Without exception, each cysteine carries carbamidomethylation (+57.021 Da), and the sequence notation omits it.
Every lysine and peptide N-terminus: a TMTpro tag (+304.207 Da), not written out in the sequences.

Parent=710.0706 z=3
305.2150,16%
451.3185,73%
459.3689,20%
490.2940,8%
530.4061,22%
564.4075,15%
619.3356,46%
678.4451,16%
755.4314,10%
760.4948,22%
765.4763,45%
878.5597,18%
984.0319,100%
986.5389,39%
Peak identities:
451.3185  y1 +K
564.4075  y2 +L
678.4451  y3 +N
765.4763  y4 +S
878.5597  y5 +L
755.4314  y10²⁺
490.2940  b2 +GQ
619.3356  b3 +E
305.2150  tag ion
Likeliest peptide: GQEQREFALSNLK, 99%
Modifications: only the fixed ones; Theoretical neutral mass: 2127.1933 Da; Precursor error: -1.6 ppm; Backbone bonds with an ion: 7 of 12; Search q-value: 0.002; Organism: Homo sapiens; Measured neutral mass: 2127.190 Da; Order not fixed by the main ion series: G1-Q2, Q4-A8

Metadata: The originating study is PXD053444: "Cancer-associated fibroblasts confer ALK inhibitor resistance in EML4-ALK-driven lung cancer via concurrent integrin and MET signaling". The material is from Homo sapiens. Conditions of this sample: run type: fraction series; extract: whole proteome (no phospho-enrichment); tmt channels: vehicle (DMSO) or ALK inhibitor (AL1), monoculture or coculture with fibroblasts, 4 replicates each; fraction: 15. The proteins were cleaved with trypsin. Spectrometer: Q Exactive.